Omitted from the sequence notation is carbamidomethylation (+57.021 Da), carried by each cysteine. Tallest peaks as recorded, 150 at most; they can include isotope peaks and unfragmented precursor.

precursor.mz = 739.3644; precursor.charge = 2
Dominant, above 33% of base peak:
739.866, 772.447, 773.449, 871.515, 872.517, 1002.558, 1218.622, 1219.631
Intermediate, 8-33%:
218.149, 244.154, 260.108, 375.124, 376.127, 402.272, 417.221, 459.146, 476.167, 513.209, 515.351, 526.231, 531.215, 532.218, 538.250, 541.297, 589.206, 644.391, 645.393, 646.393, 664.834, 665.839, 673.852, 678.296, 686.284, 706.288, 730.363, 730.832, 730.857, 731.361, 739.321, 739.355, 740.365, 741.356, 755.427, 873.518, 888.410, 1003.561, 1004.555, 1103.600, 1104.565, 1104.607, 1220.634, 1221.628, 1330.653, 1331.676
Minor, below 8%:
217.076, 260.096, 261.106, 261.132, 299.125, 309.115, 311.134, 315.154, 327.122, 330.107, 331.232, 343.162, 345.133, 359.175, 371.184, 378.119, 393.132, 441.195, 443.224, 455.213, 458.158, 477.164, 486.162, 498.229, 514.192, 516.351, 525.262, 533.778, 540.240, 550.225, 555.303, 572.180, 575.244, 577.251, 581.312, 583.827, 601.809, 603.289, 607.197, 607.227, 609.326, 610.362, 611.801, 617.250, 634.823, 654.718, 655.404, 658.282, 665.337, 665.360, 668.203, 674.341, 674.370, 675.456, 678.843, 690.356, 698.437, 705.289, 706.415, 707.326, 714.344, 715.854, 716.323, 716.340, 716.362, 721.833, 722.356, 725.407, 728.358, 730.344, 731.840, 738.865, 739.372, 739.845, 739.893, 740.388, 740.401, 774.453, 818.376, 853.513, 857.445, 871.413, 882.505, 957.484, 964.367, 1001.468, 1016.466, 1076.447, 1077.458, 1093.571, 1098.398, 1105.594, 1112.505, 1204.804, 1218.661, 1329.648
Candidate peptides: {"MQDTMVQELALAK": 0.99}
Modified residues: none
Molecular formula: C62H108N16O21S2
Calculated monoisotopic mass: 1476.7316 Da
Explained intensity: 49%
Bonds covered: 11 of 12
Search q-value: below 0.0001
Neutral mass: 1476.714 Da
Assignments: 218.149: y2, 260.108: b2, 331.232: y3, 359.175: internal MVQ, 375.124: b3, 402.272: y4, 459.146: b4-NH3, 515.351: y5, 516.351: y5 isotope, 589.206: b5-H2O, 607.227: b5, 644.391: y6, 645.393: y6 isotope, 664.834: y12-H2O++, 665.337: y12-H2O++ isotope, 665.839: y12-H2O++ 2nd isotope, 673.852: y12++, 706.288: b6, 730.363: parent-H2O++, 730.857: parent-NH3++, 731.361: parent-NH3++ isotope, 739.372: parent++, 755.427: y7-NH3, 772.447: y7, 773.449: y7 isotope, 774.453: y7 2nd isotope, 853.513: y8-H2O, 871.515: y8, 872.517: y8 isotope, 873.518: y8 2nd isotope, 1002.558: y9, 1003.561: y9 isotope, 1076.447: b9, 1077.458: b9 isotope, 1103.600: y10, 1218.622: y11, 1219.631: y11 isotope, 1220.634: y11 2nd isotope, 1221.628: y11 3rd isotope, 1329.648: y12-NH3

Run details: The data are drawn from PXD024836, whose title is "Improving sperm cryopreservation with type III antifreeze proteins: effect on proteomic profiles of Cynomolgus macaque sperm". Sample conditions: organism: Macaca fascicularis; material: sperm. Protease used: trypsin. Mass spectrometer used: timsTOF Pro.